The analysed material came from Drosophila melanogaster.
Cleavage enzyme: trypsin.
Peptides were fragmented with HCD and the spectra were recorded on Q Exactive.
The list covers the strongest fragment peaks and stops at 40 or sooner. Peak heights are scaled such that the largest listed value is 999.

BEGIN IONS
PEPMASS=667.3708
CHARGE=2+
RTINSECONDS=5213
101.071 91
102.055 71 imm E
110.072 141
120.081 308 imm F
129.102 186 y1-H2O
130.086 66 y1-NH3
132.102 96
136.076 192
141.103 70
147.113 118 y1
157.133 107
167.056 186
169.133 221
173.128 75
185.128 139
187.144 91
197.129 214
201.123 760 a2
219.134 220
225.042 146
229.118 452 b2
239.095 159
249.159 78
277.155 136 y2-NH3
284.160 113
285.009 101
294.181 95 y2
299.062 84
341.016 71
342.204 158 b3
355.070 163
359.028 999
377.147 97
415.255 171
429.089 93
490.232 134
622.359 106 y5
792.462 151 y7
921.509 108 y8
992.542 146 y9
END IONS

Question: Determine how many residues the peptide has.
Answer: The peptide has 12 residues.

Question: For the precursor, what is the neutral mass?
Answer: 1332.727 Da, which is the difference m/z − 1.00728 multiplied by 2.

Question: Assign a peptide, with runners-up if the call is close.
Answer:
  DILAEGITNLFK (secure, 99%)

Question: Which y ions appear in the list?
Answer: y1, y2, y5, y7, y8 and y9.